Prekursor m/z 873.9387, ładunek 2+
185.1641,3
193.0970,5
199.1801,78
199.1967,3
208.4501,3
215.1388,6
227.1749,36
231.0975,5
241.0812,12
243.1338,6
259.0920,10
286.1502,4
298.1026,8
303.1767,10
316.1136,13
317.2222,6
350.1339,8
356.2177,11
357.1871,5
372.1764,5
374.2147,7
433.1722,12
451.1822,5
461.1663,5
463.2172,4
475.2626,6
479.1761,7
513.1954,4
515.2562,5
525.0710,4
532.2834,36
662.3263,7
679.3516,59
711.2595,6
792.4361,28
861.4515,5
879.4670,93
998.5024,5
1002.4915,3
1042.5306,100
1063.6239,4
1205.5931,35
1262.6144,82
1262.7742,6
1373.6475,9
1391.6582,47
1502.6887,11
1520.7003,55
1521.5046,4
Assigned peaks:
  199.1801 a2
  215.1388 internal-IE-CO
  227.1749 b2
  231.0975 internal-EE-CO
  241.0812 internal-EE-H2O
  243.1338 internal-IE
  259.0920 internal-EE
  286.1502 y3-NH3
  298.1026 internal-EEG-H2O
  303.1767 y3
  316.1136 internal-EEG
  350.1339 internal-EGY
  356.2177 b3
  357.1871 y4-NH3
  372.1764 internal-IEE
  374.2147 y4
  475.2626 y5
  479.1761 internal-EEGY
  513.1954 internal-EGYY
  515.2562 y6-NH3
  532.2834 y6
  662.3263 y7-NH3
  679.3516 y7
  792.4361 y8
  861.4515 y9-H2O
  879.4670 y9
  1042.5306 y10
  1205.5931 y11
  1262.6144 y12
  1391.6582 y13
  1502.6887 y14-H2O
  1520.7003 y14
Top candidate: LIEEGYYSIFGTAGAR
Match confidence: secure
Not ruled out: none found
PTMs: none
Calculated mass: 1745.8625 Da
Precursor error: +0.2 ppm
Explained intensity: 90%
Bond coverage: 12 of 15
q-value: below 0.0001
From protein: Aconitate hydratase B (acn, Q8KEY9)
Residues: 743-758
Species: Chlorobaculum tepidum
Precursor neutral mass: 1745.863 Da

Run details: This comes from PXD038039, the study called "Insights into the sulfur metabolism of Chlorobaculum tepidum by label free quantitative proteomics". The sample originates from Chlorobaculum tepidum TLS. Conditions of this sample: material: whole cell lysate; time: 20 hours post incubation. For digestion, trypsin was used. MS2 fragmentation method: HCD.